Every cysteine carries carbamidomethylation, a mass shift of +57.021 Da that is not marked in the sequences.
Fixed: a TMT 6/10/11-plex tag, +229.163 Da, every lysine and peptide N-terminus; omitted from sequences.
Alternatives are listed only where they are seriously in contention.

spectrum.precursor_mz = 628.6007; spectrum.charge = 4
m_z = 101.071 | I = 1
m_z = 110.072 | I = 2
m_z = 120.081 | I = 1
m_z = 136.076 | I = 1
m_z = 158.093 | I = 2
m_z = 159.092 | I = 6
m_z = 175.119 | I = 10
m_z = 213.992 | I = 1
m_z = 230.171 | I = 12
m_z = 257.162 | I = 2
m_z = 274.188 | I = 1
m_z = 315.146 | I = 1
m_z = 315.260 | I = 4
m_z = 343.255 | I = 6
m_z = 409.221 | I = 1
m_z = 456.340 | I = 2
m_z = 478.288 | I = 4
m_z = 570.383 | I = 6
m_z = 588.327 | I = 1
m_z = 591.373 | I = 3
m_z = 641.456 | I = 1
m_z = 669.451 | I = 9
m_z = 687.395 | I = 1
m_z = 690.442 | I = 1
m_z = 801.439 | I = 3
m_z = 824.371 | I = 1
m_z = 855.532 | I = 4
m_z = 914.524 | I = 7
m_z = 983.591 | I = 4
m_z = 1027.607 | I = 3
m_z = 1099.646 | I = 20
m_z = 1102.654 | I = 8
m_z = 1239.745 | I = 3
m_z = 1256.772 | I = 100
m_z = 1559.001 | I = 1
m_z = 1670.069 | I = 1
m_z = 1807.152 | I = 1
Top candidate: TFIVPAIKPFDHYDFSR
Certainty: probable
Modifications: only the fixed ones
Theoretical neutral mass: 2510.3728 Da
Mass error: +0.4 ppm
Cleavages seen: 6 of 16
Protein match: Calmodulin-regulated spectrin-associated protein 2 (CAMSAP2, Q08AD1)
Precursor neutral mass: 2510.374 Da
Residues whose order the peaks leave open: T1-F2, P5-D11, H12-D14, F15-S16
Explained peaks: 230.171 [whole tag]; 175.119 [y_1]; 478.288 [b_2]; 591.373 [b_3]; 110.072 [imm(H)]; 158.093 [y_1-NH3]; 824.371 [y_6]; 690.442 [b_4]; 120.081 [imm(F)]; 409.221 [y_3]; 136.076 [imm(Y)]

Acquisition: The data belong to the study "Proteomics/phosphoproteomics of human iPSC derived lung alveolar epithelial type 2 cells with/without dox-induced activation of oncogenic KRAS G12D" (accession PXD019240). Species: Homo sapiens. Sample conditions: strain: iPSC line with NKX2-1 GFP and SFTPC tdTomato reporters; material: iPSC-derived alveolar epithelial type 2 cells; genotype: doxycycline-inducible KRAS G12D in AAVS1; extract: whole proteome; tmt mix: doxycycline vs vehicle. Cleavage enzyme: trypsin. The experiment used Q Exactive HF-X as its mass spectrometer. Note that fragments of known charge are reported as if singly charged.